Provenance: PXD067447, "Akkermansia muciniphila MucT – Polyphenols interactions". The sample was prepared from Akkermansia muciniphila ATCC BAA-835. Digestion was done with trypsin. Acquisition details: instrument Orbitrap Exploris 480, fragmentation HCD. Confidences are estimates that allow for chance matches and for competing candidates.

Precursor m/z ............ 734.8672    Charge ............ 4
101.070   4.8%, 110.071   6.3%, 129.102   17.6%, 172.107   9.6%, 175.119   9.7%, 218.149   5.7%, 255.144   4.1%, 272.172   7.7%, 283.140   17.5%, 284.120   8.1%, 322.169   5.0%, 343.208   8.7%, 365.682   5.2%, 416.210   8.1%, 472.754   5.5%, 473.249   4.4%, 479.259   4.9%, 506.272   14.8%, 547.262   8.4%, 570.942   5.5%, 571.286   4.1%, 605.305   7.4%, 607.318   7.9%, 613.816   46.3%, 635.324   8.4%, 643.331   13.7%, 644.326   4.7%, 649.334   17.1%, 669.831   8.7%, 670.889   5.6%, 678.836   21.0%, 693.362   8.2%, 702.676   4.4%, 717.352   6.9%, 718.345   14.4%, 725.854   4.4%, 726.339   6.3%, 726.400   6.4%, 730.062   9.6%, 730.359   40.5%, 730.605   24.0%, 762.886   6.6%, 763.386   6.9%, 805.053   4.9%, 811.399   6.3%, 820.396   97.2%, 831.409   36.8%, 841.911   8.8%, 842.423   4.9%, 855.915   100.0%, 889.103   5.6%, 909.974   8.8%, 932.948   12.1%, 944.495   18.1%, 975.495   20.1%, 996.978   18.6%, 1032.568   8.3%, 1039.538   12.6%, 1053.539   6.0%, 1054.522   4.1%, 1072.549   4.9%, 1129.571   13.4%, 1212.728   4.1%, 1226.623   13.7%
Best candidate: RKPSCRPVSEESPADAPGQLTSHYAPR [0.98]
Chemical formula: C124H198N40O41S
Precursor mass error: +1.3 ppm
Explained intensity: 76%
Backbone bonds with an ion: 15 of 26
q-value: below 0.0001
From protein: Threonylcarbamoyl-AMP synthase (Amuc_0269, B2UMG3)
Position in protein: 223-249
Protein's organism: Akkermansia muciniphila
Observed mass: 2935.440 Da
Peak identities:
mz,ion
175.12,y1
272.17,y2
343.21,y3
172.11,y3(2+)
506.27,y4
643.33,y5
322.17,y5(2+)
730.36,y6
365.68,y6(2+)
831.41,y7
416.21,y7(2+)
944.50,y8
472.75,y8(2+)
1072.55,y9
1129.57,y10
1226.62,y11
613.82,y11(2+)
649.33,y12(2+)
635.32,b11(2+)
678.84,b12(2+)
762.89,b14(2+)
820.40,b15(2+)
547.26,b15(3+)
855.92,b16(2+)
570.94,b16(3+)
932.95,b18(2+)
996.98,b19(2+)
702.68,b20(3+)
889.10,b25(3+)
255.14,y2-NH3
605.31,y11-NH3(2+)
669.83,b12-H2O(2+)
811.40,b15-H2O(2+)
730.61,p-NH3(4+)
283.14,int. PGQ
101.07,Imm-Q
110.07,Imm-H
763.39,b14(2+) iso1